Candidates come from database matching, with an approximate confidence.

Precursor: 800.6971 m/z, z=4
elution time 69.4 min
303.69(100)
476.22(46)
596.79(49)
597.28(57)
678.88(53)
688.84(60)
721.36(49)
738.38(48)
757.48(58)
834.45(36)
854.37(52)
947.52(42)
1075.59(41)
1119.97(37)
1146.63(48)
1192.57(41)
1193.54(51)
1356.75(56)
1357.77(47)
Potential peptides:
  DENGRPANPIAGIAVALLAPIAGALIQM(ox)AISR, good, 90%
Mods: oxidation on M28
Calculated mass: 3198.7547 Da
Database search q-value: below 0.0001
Ions assigned:
m/z 476.22: b9++
m/z 596.79: b12++
m/z 597.28: b12++ 13C
m/z 678.88: y13++
m/z 688.84: b14++
m/z 721.36: y6+
m/z 738.38: b15++
m/z 834.45: y7+
m/z 854.37: b8+
m/z 947.52: y8+
m/z 1075.59: y10+
m/z 1146.63: y11+
m/z 1192.57: b12+
m/z 1356.75: y13+

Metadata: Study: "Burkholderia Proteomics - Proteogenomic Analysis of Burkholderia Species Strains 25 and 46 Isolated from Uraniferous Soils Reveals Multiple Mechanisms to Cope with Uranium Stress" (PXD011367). Source species: Burkholderia sp. H5.7(2011). Conditions of this sample: strain: SRS-46; genome: SAMN08567954; material: cells; treatment: uranyl nitrate; dose: 1000 µM uranium; time: 1 day; medium: 4 M medium with 0.04% yeast extract. Proteins were proteolysed with trypsin. Data acquired on Q Exactive.